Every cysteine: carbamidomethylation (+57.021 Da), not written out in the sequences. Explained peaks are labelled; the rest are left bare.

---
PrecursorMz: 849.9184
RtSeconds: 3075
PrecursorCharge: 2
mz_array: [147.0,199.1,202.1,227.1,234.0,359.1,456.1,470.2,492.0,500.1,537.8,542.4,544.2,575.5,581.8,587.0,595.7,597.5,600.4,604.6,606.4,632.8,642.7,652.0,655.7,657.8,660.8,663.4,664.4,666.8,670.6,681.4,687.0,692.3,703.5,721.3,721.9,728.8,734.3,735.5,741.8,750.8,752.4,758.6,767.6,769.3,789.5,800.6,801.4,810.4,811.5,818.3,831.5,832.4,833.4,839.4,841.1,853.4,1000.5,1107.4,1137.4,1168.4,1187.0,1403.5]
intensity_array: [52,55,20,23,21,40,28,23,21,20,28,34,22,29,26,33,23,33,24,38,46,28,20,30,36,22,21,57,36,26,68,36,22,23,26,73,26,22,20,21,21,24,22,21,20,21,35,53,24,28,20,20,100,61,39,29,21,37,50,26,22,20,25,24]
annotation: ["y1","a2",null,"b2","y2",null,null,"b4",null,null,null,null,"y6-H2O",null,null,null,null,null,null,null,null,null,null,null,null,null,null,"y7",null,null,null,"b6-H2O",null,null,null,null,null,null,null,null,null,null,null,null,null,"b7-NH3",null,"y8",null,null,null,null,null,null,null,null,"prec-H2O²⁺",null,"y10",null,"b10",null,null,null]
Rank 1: LLDQNDSIHTADAASK 0.99
Elemental formula: C70H115N21O28 | Theoretical neutral mass: 1697.8220 Da | Mass error: +0.1 ppm | Backbone bonds with an ion: 8 of 15 | Measured neutral mass: 1697.822 Da | Order not fixed by the main ion series: D3-Q4, N5-D6, S7-I8, A11-A14

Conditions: The specimen is from Solanum lycopersicum. Recorded for this sample: strain: Micro-Tom; material: fruit plastoglobules. The digest was prepared with trypsin. Tandem mass spectra were obtained on Orbitrap Exploris 480. Expect fragment mass errors of up to 0.5 m/z.